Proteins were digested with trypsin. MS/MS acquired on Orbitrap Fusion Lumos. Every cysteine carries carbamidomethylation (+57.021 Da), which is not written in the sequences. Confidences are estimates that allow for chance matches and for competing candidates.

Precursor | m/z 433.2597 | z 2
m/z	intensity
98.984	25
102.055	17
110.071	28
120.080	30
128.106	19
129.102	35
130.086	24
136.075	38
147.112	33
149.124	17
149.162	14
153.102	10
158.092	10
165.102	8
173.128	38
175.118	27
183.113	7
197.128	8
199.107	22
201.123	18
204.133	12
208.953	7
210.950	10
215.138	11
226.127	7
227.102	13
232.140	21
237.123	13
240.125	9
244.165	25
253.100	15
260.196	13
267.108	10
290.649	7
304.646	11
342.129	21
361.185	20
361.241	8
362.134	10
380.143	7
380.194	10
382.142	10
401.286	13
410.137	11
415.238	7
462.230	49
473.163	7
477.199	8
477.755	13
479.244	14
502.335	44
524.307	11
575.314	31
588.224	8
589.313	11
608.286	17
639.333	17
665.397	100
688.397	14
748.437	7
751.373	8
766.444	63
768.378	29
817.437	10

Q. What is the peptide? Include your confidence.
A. VTYTLLR
ID confidence: firm

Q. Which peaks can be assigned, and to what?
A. 136.075: imm(Y), 158.092: y1-NH3, 173.128: a2, 175.118: y1, 183.113: b2-H2O, 201.123: b2, 401.286: y3, 502.335: y4, 665.397: y5, 748.437: y6-H2O, 766.444: y6

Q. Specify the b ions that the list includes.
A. b2.

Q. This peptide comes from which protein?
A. Electrogenic sodium bicarbonate cotransporter 1 (SLC4A4, Q9Y6R1), residues 204 to 210.